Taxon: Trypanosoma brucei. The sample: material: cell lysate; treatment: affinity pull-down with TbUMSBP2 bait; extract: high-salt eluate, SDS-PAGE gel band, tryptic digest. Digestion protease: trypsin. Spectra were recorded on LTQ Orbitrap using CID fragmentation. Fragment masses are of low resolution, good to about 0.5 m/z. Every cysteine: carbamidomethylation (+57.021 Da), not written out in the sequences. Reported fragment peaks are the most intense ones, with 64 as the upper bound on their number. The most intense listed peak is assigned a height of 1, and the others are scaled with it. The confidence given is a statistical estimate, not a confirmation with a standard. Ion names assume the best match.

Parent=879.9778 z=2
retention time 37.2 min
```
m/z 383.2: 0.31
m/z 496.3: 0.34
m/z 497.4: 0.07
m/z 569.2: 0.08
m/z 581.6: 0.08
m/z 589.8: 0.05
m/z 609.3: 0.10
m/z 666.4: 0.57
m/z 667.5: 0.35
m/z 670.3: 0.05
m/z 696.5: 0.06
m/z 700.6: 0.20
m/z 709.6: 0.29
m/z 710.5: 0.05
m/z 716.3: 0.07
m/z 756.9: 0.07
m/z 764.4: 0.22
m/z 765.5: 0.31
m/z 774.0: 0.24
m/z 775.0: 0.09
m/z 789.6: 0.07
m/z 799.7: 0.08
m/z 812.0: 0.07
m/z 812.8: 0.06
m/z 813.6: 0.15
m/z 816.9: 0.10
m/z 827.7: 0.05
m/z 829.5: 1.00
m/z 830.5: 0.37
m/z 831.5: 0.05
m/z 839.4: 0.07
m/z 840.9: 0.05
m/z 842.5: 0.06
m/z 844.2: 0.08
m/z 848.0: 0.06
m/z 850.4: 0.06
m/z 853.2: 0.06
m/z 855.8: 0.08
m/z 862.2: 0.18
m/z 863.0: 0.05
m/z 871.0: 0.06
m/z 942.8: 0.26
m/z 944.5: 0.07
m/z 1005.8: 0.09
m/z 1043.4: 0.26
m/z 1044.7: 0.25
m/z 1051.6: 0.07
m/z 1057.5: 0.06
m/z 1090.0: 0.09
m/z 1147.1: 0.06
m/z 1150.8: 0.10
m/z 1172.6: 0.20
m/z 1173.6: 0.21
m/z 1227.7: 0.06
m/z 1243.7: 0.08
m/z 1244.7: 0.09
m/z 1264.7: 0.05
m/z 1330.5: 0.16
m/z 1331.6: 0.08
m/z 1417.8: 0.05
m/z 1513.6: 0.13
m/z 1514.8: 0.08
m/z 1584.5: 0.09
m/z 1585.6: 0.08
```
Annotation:
mz,ion
383.2,y3
496.3,y4
609.3,y5
666.4,y6
829.5,y7
942.8,y8
1043.4,y9
1172.6,y10
1243.7,y11
1330.5,y12
1417.8,y13
709.6,y13²⁺
774.0,y14²⁺
716.3,b7
1513.6,b14
700.6,y13-H2O²⁺
569.2,b6-H2O
871.0,prec-H2O²⁺
497.4,y4 M+1
830.5,y7 M+1
1331.6,y12 M+1
Leading candidate: LVESSAETLYGLIHAR, firm
Calculated mass: 1757.9312 Da | Error: +5.6 ppm | Share of listed intensity explained: 54% | Bonds covered: 13 of 15 | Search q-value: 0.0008